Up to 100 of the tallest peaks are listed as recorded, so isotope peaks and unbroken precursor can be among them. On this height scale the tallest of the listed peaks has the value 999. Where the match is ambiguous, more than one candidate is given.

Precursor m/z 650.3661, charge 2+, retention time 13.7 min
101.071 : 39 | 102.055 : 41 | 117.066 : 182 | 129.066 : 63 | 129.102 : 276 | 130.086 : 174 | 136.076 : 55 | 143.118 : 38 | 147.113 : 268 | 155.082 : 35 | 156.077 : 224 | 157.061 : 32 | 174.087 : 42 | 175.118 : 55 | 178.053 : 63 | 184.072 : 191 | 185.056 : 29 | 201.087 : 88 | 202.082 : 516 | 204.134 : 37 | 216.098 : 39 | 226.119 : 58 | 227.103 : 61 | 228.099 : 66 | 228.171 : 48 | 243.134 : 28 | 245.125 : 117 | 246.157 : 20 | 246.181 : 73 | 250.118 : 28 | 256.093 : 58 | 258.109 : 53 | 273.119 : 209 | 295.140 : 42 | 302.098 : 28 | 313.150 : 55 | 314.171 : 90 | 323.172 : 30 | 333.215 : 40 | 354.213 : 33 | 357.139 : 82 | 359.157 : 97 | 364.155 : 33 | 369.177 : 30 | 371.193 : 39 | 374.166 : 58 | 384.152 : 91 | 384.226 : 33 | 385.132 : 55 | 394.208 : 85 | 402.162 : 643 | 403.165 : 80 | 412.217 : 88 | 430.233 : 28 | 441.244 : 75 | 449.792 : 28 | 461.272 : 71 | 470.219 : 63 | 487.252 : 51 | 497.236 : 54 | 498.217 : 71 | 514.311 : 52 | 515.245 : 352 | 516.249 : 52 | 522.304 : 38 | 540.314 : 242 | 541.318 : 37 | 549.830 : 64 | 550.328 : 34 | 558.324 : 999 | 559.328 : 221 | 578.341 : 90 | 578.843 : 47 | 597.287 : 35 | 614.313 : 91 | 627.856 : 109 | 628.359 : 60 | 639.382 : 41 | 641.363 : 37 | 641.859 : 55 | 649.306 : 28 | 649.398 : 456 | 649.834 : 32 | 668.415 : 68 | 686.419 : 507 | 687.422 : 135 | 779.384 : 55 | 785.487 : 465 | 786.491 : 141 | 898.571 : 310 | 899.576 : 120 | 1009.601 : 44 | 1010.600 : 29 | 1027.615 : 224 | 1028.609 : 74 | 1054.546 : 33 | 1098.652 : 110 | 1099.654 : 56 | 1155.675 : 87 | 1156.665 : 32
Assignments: 147.113: y1 +K | 246.181: y2 +V | 333.215: y3 +S | 461.272: y5 +GA | 558.324: y6 +P | 686.419: y7 +K | 785.487: y8 +V | 898.571: y9 +L | 449.792: y9^2 | 1027.615: y10 +E | 514.311: y10^2 | 1098.652: y11 +A | 549.830: y11^2 | 1155.675: y12 +G | 578.341: y12^2 | 202.082: b2 +(cam)-SG | 273.119: b3 +A | 402.162: b4 +E | 515.245: b5 +L | 614.313: b6 +V | 1054.546: b11 | 129.102: y1-H2O | 130.086: y1-NH3 | 228.171: y2-H2O | 540.314: y6-H2O | 668.415: y7-H2O | 1009.601: y10-H2O | 184.072: b2-H2O | 384.152: b4-H2O | 497.236: b5-H2O | 117.066: a1 | 174.087: a2 | 245.125: a3 | 374.166: a4 | 487.252: a5 | 641.363: prec-H2O^2 | 641.859: prec-NH3^2 | 101.071: internal GA-CO | 129.066: internal GA | 155.082: internal PG | 201.087: internal AE | 216.098: internal GAS | 226.119: internal PGA | 243.134: internal EL | 258.109: internal GAE | 313.150: internal PGAS | 314.171: internal AEL | 354.213: internal KPGA | 371.193: internal GAEL | 412.217: internal PGASV | 102.055: immonium E | 403.165: b4 13C | 516.249: b5 13C | 541.318: y6-H2O 13C | 550.328: y11^2 13C | 559.328: y6 13C | 578.843: y12^2 13C | 687.422: y7 13C | 786.491: y8 13C | 899.576: y9 13C | 1010.600: y10-H2O 13C | 1028.609: y10 13C | 1099.654: y11 13C
What it could be:
* (cam)-SGAELVKPGASVK [highly likely, 85%]
Elemental formula: C56H98N16O19
Error: -1.4 ppm
Share of listed intensity explained: 78%
Precursor neutral mass: 1298.718 Da

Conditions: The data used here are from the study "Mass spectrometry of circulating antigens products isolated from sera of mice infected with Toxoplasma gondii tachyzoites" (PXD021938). Recorded for this sample: organism: Mus musculus infected with Toxoplasma gondii; material: serum; treatment: infection with T. gondii RH tachyzoites; time: 60 h post-infection; extract: immunoprecipitation with anti-ESA mouse serum, SDS-PAGE. The digesting enzyme was trypsin. Data were collected on Q Exactive HF.